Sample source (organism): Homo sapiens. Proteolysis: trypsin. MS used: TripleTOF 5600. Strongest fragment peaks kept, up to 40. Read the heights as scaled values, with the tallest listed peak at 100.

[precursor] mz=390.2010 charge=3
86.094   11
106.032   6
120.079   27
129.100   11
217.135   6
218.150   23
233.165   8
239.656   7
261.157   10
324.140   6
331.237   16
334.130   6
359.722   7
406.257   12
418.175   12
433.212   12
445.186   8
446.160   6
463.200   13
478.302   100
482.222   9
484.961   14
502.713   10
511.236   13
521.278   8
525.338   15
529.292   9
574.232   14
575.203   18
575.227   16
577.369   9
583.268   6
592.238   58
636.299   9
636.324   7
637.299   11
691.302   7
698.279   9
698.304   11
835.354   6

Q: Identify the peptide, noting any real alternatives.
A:
1) QYGNEVFLAK - probable

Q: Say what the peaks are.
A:
* 218.150 = y2
* 331.237 = y3
* 478.302 = y4
* 239.656 = y4(2+)
* 577.369 = y5
* 463.200 = b4
* 592.238 = b5
* 691.302 = b6
* 445.186 = b4-H2O
* 446.160 = b4-NH3
* 574.232 = b5-H2O
* 575.203 = b5-NH3
* 86.094 = immonium L/I
* 120.079 = immonium F

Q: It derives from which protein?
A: T-complex protein 1 subunit theta (CCT8, P50990), residues 172 to 181.

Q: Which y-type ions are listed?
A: y2, y3, y4 and y5.

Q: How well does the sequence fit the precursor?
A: Since the calculated m/z is 390.2048, the error works out to -9.6 ppm.

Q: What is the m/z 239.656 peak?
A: Identity of m/z 239.656: y4(2+) - the last 4 residues (FLAK), charge 2+.